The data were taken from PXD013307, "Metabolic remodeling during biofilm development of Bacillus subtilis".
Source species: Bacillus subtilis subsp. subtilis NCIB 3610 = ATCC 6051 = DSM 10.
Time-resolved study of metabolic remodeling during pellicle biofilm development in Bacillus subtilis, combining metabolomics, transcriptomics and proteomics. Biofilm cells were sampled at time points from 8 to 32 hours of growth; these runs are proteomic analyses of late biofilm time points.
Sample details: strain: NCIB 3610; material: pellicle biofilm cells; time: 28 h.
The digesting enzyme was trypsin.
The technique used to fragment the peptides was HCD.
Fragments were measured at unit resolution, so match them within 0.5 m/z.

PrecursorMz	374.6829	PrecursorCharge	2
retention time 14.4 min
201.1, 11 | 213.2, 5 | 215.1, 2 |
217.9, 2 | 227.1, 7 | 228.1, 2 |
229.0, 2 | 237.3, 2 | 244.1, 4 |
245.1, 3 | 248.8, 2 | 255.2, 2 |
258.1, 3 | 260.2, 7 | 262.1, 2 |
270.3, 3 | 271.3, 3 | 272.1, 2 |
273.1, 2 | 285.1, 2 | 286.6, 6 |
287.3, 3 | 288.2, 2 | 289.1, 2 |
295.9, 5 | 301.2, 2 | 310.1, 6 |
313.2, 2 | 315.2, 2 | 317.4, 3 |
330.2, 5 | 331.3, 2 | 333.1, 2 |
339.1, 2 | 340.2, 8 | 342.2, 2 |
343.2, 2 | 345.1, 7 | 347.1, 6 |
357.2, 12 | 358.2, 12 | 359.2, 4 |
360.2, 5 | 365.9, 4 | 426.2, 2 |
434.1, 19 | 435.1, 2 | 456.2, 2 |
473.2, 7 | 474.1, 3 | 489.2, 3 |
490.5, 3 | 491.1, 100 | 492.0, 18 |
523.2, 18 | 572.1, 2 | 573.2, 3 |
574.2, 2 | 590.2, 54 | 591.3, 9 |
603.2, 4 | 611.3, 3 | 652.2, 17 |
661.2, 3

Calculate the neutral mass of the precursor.
Neutral mass: 747.351 Da; formula: (m/z − 1.00728) × 2.

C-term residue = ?
Residue: arginine (R).

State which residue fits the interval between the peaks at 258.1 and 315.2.
The gap equals 57.1 and corresponds to glycine (G), which has a residue mass of 57.0.

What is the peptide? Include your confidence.
SAVGSGDR [very high]

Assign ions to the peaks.
258.1 is b3; 315.2 is b4; 347.1 is y3; 434.1 is y4; 435.1 is y4+i; 473.2 is y5-18; 491.1 is y5; 492.0 is y5+i; 573.2 is y6-17; 590.2 is y6; 591.3 is y6+i; 661.2 is y7

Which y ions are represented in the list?
y3, y4, y5, y6 and y7.

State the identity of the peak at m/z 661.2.
m/z 661.2 is due to y7, that is, the last 7 residues (AVGSGDR), charge 1+.

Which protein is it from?
Peptide chain release factor 1 (prfA, P45872), residues 294 to 301.

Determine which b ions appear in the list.
b3 and b4.